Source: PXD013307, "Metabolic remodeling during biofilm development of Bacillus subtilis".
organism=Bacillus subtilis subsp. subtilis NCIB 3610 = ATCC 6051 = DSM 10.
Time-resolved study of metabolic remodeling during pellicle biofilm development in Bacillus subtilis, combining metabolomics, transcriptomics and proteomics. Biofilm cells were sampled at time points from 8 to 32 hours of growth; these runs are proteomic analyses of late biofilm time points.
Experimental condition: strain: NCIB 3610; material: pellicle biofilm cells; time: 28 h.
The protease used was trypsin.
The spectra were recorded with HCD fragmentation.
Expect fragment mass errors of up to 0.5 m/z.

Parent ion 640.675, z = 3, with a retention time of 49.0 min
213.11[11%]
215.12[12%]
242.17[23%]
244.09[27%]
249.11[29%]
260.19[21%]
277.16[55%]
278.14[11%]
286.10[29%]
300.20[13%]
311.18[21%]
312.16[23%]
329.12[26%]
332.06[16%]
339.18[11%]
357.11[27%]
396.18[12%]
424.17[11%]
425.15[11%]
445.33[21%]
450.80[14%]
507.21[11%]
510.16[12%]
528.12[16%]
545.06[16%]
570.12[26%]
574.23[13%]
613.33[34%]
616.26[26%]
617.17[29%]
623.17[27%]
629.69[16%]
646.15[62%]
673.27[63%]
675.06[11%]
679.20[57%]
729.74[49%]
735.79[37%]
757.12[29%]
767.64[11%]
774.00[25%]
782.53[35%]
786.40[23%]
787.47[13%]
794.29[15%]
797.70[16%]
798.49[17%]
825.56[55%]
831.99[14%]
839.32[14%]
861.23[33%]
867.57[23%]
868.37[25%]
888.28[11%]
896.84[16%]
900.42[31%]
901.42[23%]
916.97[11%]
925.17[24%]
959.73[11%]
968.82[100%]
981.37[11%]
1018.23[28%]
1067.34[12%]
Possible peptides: unknown